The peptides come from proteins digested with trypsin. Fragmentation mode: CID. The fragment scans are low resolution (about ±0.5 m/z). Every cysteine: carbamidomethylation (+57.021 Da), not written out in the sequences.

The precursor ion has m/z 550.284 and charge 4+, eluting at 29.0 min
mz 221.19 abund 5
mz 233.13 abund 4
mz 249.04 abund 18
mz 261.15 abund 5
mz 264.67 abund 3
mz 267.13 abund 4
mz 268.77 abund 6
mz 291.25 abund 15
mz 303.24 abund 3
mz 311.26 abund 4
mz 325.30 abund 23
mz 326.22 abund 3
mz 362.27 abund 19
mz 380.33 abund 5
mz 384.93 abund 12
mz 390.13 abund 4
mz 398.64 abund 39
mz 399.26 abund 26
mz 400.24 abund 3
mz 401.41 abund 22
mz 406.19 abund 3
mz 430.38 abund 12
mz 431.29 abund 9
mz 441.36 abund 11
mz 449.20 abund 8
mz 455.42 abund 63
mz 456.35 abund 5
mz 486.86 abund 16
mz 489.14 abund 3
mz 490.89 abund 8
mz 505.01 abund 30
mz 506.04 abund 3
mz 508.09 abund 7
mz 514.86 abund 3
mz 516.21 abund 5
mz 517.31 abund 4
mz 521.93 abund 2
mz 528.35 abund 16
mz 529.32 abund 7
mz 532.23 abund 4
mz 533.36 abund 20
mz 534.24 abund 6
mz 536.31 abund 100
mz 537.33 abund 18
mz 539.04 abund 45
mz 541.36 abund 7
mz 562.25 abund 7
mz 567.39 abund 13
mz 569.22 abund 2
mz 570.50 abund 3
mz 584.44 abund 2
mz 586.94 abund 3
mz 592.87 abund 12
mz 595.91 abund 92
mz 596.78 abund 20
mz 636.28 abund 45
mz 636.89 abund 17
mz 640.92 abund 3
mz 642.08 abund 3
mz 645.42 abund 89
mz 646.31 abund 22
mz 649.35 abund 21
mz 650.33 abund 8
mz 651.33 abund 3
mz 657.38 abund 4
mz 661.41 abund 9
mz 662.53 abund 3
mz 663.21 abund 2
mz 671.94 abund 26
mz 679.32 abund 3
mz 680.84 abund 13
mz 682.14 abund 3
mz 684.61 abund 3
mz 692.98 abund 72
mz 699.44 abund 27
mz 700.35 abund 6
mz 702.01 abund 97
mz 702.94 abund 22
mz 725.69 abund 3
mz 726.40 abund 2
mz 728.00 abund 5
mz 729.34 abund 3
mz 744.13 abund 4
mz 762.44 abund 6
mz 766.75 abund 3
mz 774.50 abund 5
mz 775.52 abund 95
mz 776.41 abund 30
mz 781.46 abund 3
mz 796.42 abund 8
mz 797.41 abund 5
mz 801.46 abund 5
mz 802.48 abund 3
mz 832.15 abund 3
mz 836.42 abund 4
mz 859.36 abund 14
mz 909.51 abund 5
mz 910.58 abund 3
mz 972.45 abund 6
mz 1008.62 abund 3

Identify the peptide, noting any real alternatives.
#1 RLEHIFLVGGCDGSEPQRK - secure, 99%

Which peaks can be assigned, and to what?
303.24 (y2), 325.30 (b5²⁺), 398.64 (b6²⁺), 399.26 (b3), 400.24 (b3 isotope), 401.41 (y7²⁺), 455.42 (b7²⁺), 505.01 (b8²⁺), 528.35 (y4), 529.32 (y4 isotope), 533.36 (b9²⁺), 536.31 (b4), 537.33 (b4 isotope), 539.04 (y9²⁺), 567.39 (y10²⁺), 595.91 (y11²⁺), 645.42 (y12²⁺), 649.35 (b5), 650.33 (b5 isotope), 657.38 (y5), 699.44 (b12²⁺), 702.01 (y13²⁺), 775.52 (y14²⁺), 796.42 (b6), 797.41 (b6 isotope), 801.46 (y7), 802.48 (y7 isotope), 909.51 (b7), 910.58 (b7 isotope), 1008.62 (b8)

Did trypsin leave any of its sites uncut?
2 missed: after R1 and R18.